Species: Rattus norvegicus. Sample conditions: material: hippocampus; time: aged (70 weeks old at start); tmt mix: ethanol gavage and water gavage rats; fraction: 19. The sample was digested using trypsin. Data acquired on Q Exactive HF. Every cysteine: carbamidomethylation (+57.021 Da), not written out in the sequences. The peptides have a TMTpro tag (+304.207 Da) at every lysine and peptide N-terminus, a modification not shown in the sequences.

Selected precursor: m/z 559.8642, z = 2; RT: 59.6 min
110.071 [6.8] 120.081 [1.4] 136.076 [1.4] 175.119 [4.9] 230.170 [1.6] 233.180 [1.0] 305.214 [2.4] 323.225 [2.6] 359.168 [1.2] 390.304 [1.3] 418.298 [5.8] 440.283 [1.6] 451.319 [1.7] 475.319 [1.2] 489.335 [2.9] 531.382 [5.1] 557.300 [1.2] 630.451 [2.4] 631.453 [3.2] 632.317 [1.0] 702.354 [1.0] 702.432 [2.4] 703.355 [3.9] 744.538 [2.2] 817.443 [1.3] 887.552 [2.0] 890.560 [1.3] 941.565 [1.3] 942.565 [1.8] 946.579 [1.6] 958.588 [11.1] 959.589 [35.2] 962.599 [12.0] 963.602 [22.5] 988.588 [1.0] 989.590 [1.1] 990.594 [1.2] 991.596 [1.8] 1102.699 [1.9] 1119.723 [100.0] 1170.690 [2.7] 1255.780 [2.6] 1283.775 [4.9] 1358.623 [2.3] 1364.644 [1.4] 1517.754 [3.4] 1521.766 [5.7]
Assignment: LIVISNR 0.90
Precursor mass error: -0.5 ppm
Intensity explained: 8%
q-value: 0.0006
Protein: Signal transducer and activator of transcription (Stat2, Q5XI26)
Position in protein: 695-701
Species: Rattus norvegicus
Ions assigned: 175.12 (y1), 305.21 (whole tag), 359.17 (y3-NH3), 390.30 (a1), 418.30 (b1), 531.38 (b2), 630.45 (b3)